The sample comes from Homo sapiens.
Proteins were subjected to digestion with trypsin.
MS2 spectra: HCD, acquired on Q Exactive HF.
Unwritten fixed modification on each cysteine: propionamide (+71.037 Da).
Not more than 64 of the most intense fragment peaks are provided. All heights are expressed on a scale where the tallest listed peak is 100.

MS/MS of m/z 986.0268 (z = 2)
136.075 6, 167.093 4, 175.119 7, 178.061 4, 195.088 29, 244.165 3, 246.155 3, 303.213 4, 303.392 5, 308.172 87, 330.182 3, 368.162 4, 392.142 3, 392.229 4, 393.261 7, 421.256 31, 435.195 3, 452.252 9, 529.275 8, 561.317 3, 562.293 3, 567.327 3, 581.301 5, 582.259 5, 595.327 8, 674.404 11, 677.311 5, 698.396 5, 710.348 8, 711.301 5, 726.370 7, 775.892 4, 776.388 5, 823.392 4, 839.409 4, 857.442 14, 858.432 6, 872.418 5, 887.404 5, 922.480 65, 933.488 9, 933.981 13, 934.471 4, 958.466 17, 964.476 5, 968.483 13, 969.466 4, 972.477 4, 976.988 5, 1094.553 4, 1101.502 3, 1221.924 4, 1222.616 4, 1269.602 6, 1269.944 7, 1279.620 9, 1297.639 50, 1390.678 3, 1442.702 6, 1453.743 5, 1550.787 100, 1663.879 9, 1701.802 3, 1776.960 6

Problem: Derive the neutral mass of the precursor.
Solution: A neutral mass of 1970.039 Da follows from (m/z − 1.00728) × 2.

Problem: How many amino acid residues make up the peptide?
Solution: Length: 19 residues.

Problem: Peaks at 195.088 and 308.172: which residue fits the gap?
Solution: A residue mass of 113.084, that of leucine or isoleucine (L/I), matches the observed gap of 113.084.

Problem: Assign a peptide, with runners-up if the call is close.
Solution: GHLLPGVPVEDQSLPGEAR
Probability correct: 99%

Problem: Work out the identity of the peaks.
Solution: {"a2": 167.093, "y1": 175.119, "b2": 195.088, "y2": 246.155, "b3": 308.172, "a4": 393.261, "b4": 421.256, "y5": 529.275, "b7": 674.404, "y15^2+": 775.892, "y15^2+ 13C": 776.388, "y8": 857.442, "y9": 972.477, "y10": 1101.502, "y12-18": 1279.620, "y12": 1297.639, "y14": 1453.743, "y15": 1550.787, "y16": 1663.879, "y17": 1776.960}

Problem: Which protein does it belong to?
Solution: Isoform 4 of Microtubule-associated protein 4 (MAP4, P27816-4), residues 180 to 198.